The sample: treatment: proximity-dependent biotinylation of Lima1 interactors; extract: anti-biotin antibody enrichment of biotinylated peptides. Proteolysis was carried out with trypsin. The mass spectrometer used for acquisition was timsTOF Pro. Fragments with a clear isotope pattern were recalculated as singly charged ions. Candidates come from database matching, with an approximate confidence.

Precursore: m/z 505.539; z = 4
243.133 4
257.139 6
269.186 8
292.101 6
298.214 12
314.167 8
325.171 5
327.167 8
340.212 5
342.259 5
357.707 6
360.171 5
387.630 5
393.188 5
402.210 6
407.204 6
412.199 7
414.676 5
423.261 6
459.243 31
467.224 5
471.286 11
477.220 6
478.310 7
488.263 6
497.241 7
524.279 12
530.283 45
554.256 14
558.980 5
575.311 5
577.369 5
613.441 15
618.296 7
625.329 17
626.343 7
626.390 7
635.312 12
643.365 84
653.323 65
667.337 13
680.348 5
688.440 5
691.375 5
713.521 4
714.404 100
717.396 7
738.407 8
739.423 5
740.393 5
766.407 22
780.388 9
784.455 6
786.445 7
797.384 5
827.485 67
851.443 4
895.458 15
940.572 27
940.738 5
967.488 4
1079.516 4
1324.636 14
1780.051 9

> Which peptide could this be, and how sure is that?
VSHSLELEAILLALAHFR (confidence 0.99)

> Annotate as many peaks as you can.
459.243 is y3 +HFR, 530.283 is y4 +A, 643.365 is y5 +L, 714.404 is y6 +A, 357.707 is y6^2, 827.485 is y7 +L, 940.572 is y8 +L, 524.279 is b5, 653.323 is b6 +E, 327.167 is b6^2, 766.407 is b7 +L, 895.458 is b8 +E, 626.343 is y5-NH3, 739.423 is y13-H2O^2, 393.188 is b4-H2O, 635.312 is b6-H2O, 625.329 is a6, 243.133 is int. LE, 298.214 is int. AIL, 467.224 is int. HSLE

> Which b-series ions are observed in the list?
b5, b6, b7 and b8.

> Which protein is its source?
Pericentrin (Pcnt, P48725), residues 1610 to 1627.

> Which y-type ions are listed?
y3, y4, y5, y6, y7 and y8.